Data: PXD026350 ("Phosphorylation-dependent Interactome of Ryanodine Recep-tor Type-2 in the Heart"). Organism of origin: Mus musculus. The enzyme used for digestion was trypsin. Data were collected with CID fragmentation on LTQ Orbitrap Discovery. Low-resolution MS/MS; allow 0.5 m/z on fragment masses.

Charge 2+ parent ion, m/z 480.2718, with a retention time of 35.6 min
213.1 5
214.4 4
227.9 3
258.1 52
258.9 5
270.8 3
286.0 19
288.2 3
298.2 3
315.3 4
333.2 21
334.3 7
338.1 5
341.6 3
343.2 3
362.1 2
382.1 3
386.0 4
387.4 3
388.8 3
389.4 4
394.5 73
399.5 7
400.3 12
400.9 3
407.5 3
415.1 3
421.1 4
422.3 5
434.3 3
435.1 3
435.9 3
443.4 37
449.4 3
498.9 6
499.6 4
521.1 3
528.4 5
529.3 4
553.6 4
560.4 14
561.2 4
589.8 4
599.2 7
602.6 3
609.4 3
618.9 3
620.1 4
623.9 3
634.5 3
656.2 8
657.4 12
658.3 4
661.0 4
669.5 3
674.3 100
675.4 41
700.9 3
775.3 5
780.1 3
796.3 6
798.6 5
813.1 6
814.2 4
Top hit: (cam)-DINVKWK
Probability correct: 0.60
Next best: D(cam)INVKWK (prob. 0.15)
Same sequence; the site is what is uncertain.
Observed mass: 958.529 Da
Peak labels for the first candidate: [(333.2, "y2 +WK"), (560.4, "y4 +VK"), (674.3, "y5 +N"), (394.5, "y6 2+ +I"), (286.0, "b2 +(cam)-DI"), (400.3, "b3 +N"), (657.4, "y5-NH3"), (382.1, "b3-H2O"), (258.1, "a2"), (561.2, "y4 iso1"), (658.3, "y5-NH3 iso1"), (675.4, "y5 iso1")]